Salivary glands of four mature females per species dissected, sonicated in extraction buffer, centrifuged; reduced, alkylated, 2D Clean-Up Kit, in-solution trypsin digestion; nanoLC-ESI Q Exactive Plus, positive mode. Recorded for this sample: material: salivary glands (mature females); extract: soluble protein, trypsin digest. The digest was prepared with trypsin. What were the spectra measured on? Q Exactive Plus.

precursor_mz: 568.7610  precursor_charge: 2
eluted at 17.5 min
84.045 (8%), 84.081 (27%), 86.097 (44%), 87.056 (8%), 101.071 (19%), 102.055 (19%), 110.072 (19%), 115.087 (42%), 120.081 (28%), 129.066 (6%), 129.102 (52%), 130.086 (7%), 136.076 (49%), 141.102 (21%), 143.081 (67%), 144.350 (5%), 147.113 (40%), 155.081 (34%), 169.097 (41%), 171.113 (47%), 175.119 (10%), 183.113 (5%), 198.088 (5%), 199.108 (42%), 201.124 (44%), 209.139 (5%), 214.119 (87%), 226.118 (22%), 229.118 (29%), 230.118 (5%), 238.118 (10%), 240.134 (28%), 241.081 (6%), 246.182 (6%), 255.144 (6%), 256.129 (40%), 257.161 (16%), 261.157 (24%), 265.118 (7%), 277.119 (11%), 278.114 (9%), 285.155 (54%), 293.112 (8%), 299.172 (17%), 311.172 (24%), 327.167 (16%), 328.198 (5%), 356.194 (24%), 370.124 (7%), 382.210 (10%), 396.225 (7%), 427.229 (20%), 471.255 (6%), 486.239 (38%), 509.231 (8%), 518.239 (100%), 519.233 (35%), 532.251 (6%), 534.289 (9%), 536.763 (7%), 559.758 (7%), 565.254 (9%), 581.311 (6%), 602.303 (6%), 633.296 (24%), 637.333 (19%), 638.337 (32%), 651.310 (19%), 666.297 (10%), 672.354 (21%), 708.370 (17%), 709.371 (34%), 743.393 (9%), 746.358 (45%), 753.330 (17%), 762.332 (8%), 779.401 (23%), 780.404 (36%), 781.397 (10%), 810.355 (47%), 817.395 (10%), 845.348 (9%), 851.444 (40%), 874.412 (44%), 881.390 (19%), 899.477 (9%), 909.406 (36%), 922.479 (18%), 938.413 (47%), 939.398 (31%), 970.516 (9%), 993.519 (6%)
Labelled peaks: 175.119 -> y1 +R; 565.254 -> y4 +GM(+15.99)W; 666.297 -> y5 +T; 753.330 -> y6 +S; 810.355 -> y7 +G; 881.390 -> y8 +A; 938.413 -> y9 +G; 518.239 -> y10++ +P; 199.108 -> b2 +TP; 256.129 -> b3 +G; 327.167 -> b4 +A; 602.303 -> y5-CH4SO; 746.358 -> y7-CH4SO; 817.395 -> y8-CH4SO; 874.412 -> y9-CH4SO; 486.239 -> y10-CH4SO++; 509.231 -> y10-H2O++; 238.118 -> b3-H2O; 171.113 -> a2; 299.172 -> a4; 536.763 -> prec-CH4SO++; 559.758 -> prec-H2O++; 226.118 -> internal-PGA
Interpretation: TPGAGSTGM(+15.99)WR 98%
PTMs: oxidation on M9 | Molecular formula: C47H73N15O16S | Precursor mass error: -0.5 ppm | Bond coverage: 8 of 10 | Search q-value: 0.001 | Neutral mass: 1135.507 Da | Residues the ladder does not order: G8-W10